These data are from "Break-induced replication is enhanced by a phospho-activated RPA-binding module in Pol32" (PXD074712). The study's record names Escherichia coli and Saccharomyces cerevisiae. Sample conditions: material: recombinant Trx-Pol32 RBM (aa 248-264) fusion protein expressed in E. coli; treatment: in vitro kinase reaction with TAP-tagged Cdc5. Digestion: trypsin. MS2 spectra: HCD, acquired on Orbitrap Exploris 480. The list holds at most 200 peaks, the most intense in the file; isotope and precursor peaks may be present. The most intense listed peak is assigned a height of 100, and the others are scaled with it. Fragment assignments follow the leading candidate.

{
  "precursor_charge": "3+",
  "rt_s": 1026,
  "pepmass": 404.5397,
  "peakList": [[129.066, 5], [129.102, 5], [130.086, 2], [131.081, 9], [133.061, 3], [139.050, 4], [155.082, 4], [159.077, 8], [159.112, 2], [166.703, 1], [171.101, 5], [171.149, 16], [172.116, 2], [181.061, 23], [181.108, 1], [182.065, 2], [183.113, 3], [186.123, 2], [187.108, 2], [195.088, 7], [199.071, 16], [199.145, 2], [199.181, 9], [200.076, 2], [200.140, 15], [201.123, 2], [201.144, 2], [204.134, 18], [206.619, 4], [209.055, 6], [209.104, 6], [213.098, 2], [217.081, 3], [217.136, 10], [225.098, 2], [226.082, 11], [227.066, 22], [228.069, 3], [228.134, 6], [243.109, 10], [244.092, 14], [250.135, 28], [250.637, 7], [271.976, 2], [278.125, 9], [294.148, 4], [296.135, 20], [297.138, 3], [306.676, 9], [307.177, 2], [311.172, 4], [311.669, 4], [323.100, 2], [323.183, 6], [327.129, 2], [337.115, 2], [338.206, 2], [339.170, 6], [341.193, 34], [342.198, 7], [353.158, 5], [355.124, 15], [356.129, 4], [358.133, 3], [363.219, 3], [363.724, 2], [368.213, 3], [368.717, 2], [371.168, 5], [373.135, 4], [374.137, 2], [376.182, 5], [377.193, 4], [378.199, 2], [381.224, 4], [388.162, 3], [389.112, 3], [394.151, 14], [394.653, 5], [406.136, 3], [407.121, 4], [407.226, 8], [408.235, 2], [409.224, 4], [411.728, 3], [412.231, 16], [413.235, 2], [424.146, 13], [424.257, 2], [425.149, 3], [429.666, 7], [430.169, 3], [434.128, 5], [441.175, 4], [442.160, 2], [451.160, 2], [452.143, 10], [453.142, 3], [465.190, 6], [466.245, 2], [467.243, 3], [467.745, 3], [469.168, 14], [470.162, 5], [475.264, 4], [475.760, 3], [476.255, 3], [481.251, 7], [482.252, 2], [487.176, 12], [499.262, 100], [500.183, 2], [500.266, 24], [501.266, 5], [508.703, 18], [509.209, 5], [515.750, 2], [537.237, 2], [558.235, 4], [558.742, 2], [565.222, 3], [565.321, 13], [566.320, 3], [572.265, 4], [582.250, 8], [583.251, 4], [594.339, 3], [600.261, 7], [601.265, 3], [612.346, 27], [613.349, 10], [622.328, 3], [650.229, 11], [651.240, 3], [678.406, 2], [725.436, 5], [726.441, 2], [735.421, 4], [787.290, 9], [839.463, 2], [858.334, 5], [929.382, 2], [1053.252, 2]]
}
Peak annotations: 204.134 y2; 341.193 y3; 171.101 y3^2; 412.231 y4; 206.619 y4^2; 499.262 y5; 250.135 y5^2; 612.346 y6; 306.676 y6^2; 725.436 y7; 363.219 y7^2; 373.135 b3; 487.176 b4; 600.261 b5; 129.102 y1-18; 130.086 y1-17; 186.123 y2-18; 187.108 y2-17; 323.183 y3-18; 481.251 y5-18; 594.339 y6-18; 411.728 y8-17^2; 475.264 y9-18^2; 227.066 b2-18; 355.124 b3-18; 469.168 b4-18; 582.250 b5-18; 217.081 a2; 572.265 a5; 131.081 internal-SA-28; 159.077 internal-SA; 181.108 internal-AH-28; 183.113 internal-IS-18; 195.088 internal-HG; 200.140 internal-NL-28; 201.123 internal-IS; 209.104 internal-AH; 228.134 internal-NL; 243.109 internal-QN; 244.092 internal-DQ; 278.125 internal-SAH-18; 296.135 internal-SAH; 353.158 internal-SAHG; 358.133 internal-DQN; 201.144 internal-NL-28 isotope; 228.069 b2-18 isotope; 250.637 y5^2 isotope; 297.138 internal-SAH isotope; 307.177 y6^2 isotope; 342.198 y3 isotope; 356.129 b3-18 isotope; 363.724 y7^2 isotope; 374.137 b3 isotope; 413.235 y4 isotope; 475.760 y9-18^2 isotope; 482.252 y5-18 isotope; 500.266 y5 isotope; 501.266 y5 2nd isotope; 583.251 b5-18 isotope; 601.265 b5 isotope; 613.349 y6 isotope; 726.441 y7 isotope
Shortlist:
#1 EDQNLISAHGK - 99%
Monoisotopic mass: 1210.5942 Da; Mass error: +2.5 ppm; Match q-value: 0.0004; Taxon: Escherichia coli; Measured neutral mass: 1210.597 Da; Termini: one end was not made by the enzyme; Stretches of unproven order: E1-Q3, G10-K11